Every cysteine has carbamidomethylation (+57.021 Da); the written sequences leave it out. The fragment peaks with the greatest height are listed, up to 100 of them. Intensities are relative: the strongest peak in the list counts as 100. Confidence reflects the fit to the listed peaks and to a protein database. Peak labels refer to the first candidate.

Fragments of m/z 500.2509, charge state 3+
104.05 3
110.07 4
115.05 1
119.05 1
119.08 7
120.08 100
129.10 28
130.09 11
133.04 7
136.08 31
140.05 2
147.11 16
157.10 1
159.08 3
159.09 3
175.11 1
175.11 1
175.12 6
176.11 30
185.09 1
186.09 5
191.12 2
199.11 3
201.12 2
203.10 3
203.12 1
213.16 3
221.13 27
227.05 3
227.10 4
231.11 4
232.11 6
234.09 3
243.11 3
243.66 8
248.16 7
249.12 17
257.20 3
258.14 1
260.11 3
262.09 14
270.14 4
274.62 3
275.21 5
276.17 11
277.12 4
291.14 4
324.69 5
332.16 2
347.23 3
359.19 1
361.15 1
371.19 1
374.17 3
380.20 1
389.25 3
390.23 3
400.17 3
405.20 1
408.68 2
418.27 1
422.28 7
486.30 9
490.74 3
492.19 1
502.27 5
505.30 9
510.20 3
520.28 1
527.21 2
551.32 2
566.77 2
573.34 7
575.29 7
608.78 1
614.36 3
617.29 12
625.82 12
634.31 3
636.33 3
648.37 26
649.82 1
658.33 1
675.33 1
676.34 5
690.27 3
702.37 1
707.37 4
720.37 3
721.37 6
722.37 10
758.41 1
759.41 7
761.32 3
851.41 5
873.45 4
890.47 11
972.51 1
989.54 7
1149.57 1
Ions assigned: 147.11 (y1 +K), 275.21 (y2 +K), 422.28 (y3 +F), 551.32 (y4 +E), 648.37 (y5 +P), 324.69 (y5²⁺), 890.47 (y7 +NQ), 989.54 (y8 +V), 1149.57 (y9 +C), 575.29 (y9²⁺), 625.82 (y10²⁺ +T), 676.34 (y11²⁺ +T), 249.12 (b2 +FT), 510.20 (b4 +TC), 129.10 (y1-H2O), 130.09 (y1-NH3), 257.20 (y2-H2O), 758.41 (y6-H2O), 759.41 (y6-NH3), 380.20 (y6-NH3²⁺), 873.45 (y7-NH3), 972.51 (y8-NH3), 566.77 (y9-NH3²⁺), 617.29 (y10-NH3²⁺), 231.11 (b2-H2O), 332.16 (b3-H2O), 492.19 (b4-H2O), 221.13 (a2), 175.11 (internal TT-CO), 185.09 (internal TT-H2O), 199.11 (internal PE-CO), 203.10 (internal TT), 227.10 (internal PE), 232.11 (internal CV-CO), 234.09 (internal TC-CO), 243.11 (internal NQ), 260.11 (internal CV), 262.09 (internal TC), 276.17 (internal FK), 277.12 (internal EF), 361.15 (internal TCV), 374.17 (internal PEF), 502.27 (internal PEFK), 120.08 (imm F), 133.04 (imm C(cam))
Ranked matches:
  FTTCVNQPEFKK (very high, 99%)
Calculated mass: 1497.7286 Da | Intensity explained: 63% | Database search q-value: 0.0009 | Protein: Elongation factor 1-gamma (NEMVEDRAFT_v1g178546, A7RIW1) | Protein positions: 187-198 | Precursor neutral mass: 1497.731 Da | Specificity: one end was not made by the enzyme | Order taken from the database: N6-Q7

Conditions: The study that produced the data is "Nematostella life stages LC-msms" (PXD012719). Source species: Nematostella vectensis. Digested with trypsin. Instrument: Q Exactive; fragmentation: HCD.